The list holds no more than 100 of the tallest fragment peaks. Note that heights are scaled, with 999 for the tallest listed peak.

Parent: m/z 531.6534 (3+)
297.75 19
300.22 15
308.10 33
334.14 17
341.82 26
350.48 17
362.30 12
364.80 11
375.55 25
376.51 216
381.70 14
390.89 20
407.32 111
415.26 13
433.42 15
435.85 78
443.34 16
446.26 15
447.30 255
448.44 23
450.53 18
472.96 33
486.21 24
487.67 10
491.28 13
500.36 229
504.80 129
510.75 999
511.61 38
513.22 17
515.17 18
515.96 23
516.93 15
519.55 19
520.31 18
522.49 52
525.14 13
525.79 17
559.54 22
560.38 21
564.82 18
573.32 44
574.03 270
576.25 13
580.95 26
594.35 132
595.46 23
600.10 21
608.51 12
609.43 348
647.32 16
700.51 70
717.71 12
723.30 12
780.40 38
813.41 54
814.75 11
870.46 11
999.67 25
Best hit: (+229.16)-AAASK(+42.01)LGEFAK(+229.16) - confident
Modified residues: a TMT 6/10/11-plex tag on the N-terminus, acetylation on K5 and a TMT 6/10/11-plex tag on K11
Molecular formula: C67[13C]8H123N15[15N]2O20
Calculated mass: 1591.9339 Da
Precursor error: +2.8 ppm
Bonds covered: 6 of 10
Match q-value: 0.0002
Peak labels:
341.82  b5-H2O 2+
376.51  y1
390.89  y5 2+
407.32  b6 2+
435.85  b7 2+
447.30  y2 or y6 2+
500.36  b8 2+
574.03  b9 2+
594.35  y3
595.46  y3 M+1
609.43  b10 2+
700.51  b5
780.40  y5
813.41  b6
999.67  b8

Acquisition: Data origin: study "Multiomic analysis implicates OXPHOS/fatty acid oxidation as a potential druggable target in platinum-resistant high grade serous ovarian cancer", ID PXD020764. organism=Homo sapiens. Conditions of this sample: material: cells; health: high grade serous ovarian cancer; extract: acetyl-lysine peptide enrichment (acetylome); multiplexed conditions: cell line pairs (platinum-sensitive and resistant), carboplatin 8 h, 24 h or vehicle, plus bridge channel. The digestion used trypsin. Instrument: Orbitrap Fusion; fragmentation: CID. MS2 resolution: low (0.5 m/z tolerance).